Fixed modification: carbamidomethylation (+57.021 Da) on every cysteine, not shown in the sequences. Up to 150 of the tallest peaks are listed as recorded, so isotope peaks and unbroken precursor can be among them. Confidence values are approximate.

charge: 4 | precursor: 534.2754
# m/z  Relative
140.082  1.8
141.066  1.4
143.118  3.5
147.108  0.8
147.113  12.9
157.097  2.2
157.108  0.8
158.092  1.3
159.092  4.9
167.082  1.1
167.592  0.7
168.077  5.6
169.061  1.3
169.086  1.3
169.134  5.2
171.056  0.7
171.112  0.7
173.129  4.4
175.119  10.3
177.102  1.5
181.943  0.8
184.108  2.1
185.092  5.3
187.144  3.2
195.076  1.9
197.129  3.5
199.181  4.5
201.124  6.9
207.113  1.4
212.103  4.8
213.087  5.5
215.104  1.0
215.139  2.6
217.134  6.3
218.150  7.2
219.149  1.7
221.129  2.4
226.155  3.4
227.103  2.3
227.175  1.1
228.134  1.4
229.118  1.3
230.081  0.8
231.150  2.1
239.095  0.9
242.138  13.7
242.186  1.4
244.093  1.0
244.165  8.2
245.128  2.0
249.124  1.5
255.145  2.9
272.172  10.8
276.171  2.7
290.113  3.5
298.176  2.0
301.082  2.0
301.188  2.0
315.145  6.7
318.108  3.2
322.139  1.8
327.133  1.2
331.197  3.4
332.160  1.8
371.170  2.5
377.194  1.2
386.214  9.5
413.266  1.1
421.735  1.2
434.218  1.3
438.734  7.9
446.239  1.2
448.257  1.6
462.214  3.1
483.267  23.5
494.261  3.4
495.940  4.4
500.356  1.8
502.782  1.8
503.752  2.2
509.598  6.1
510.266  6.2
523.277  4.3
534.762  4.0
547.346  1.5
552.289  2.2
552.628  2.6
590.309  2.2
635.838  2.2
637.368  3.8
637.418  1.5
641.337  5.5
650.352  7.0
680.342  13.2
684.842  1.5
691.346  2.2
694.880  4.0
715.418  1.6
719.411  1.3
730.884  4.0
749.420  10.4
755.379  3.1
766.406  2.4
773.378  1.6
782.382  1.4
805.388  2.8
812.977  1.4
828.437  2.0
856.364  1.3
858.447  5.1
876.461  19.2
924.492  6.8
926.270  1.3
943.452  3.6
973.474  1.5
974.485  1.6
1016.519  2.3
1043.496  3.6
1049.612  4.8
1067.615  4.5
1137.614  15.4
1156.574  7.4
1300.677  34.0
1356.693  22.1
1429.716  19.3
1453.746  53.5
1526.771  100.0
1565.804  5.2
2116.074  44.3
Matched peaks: internal PS-CO = 157.097, y1-H2O = 157.108, a2 = 158.092, internal PS-H2O = 167.082, b2-H2O = 168.077, b2-NH3 = 169.061, y1 = 175.119, internal PN-CO = 184.108, internal PS = 185.092, internal PN = 212.103, internal KP = 226.155, internal PE = 227.103, y4++ = 242.138, y2-NH3 = 255.145, y2 = 272.172, internal FK = 276.171, b3-H2O = 315.145, internal YGR = 377.194, y3 = 386.214, b4-H2O = 462.214, y4 = 483.267, y14+++ = 509.598, y15+++ = 552.289, y15+++ iso1 = 552.628, b5-H2O = 590.309, y6 = 641.337, y14-NH3++ = 755.379, b14-NH3++ = 782.382, y9 = 924.492, y11 = 1137.614, y12 = 1300.677, y13 = 1429.716, y14 = 1526.771
Peptide matches:
1) QGFFKPEYGRPSVSAPNPR (secure)
Modifications: none
Formula: C97H144N28O27
Theoretical neutral mass: 2133.0756 Da
Mass error: -1.4 ppm
Bonds covered: 11 of 18
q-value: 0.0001
Protein: Valine--tRNA ligase (Vars1, Q9Z1Q9)
Residues: 315-333
Protein's organism: Mus musculus
Precursor neutral mass: 2133.072 Da
Stretches of unproven order: Q1-F4, G9-R10, P11-V13, S14-A15

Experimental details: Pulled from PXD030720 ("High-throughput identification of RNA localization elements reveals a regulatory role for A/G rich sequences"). The sample was obtained from Mus musculus. Experimental condition: material: RNA pull-down eluate from differentiated neuronal cell lysate; extract: desthiobiotinylated RNA affinity purification. The proteins were cleaved with trypsin. Acquisition instrument: Q Exactive HF. Charge deconvolution was applied to those fragments whose charge was readable.